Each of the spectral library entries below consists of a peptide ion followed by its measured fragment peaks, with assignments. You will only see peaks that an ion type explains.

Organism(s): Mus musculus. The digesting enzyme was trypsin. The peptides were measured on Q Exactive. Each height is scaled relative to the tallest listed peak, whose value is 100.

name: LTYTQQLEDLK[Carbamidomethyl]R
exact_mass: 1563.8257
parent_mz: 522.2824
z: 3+
productMz: [136.076, 175.119, 187.144, 197.129, 212.103, 215.139, 230.114, 237.124, 237.164, 247.108, 257.124, 265.118, 358.175, 360.192, 360.235, 461.238, 470.764, 471.259, 473.320, 534.795, 535.288, 588.347, 589.298, 594.322, 675.853, 699.382, 717.391, 735.370, 830.474, 940.524, 941.509, 958.533, 1069.569, 1086.592, 1187.637]
I: [48, 31, 40, 12, 7, 19, 25, 48, 10, 13, 11, 17, 11, 7, 17, 3, 11, 15, 53, 20, 27, 60, 7, 13, 8, 14, 100, 3, 88, 14, 32, 53, 22, 21, 20]
label: ["immonium Y", "y1", "a2", "b2-H2O", "int(TQ-H2O)", "b2", "int(TQ)", "int(TY-CO)", "y3^2", "int(TY-H2O)", "int(QQ)", "int(TY)", "int(TQQ)", "b3-H2O", "y2", "b4-H2O", "y7-H2O^2", "y7-NH3^2", "y3", "y8-H2O^2", "y8-NH3^2", "y4", "b5-H2O", "y9^2", "y10^2", "y5-H2O", "y5", "b6", "y6", "y7-H2O", "y7-NH3", "y7", "y8-NH3", "y8", "y9"]
Confidence: 0.90